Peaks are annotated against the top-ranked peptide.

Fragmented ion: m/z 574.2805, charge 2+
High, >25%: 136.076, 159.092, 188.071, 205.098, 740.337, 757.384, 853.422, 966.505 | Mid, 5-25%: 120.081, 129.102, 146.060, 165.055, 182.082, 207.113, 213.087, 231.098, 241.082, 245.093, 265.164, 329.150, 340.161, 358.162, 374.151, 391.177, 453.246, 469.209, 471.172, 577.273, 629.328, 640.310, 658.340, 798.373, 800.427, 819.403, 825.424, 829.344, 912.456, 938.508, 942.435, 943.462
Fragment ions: 159.092 -> imm. W; 205.098 -> y_1; 391.177 -> y_2; 629.328 -> b_6; 757.384 -> b_7; 943.462 -> b_8
Matches: {"KEGQSVQWW": 0.90}
PTMs: none; Monoisotopic mass: 1146.5458 Da; Intensity explained: 17%; Cleavages seen: 3 of 8; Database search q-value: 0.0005; Species: Homo sapiens; Measured neutral mass: 1146.546 Da

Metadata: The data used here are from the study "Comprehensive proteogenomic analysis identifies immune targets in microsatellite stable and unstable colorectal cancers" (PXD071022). This sample is of Homo sapiens origin. Recorded for this sample: material: primary tumor tissue (sigmoid colon); clinical group: colon adenocarcinoma; extract: HLA class I peptides (W6/32 immunoprecipitation). A protease was not used on the sample before the peptides were measured. Acquisition was done on Orbitrap Ascend.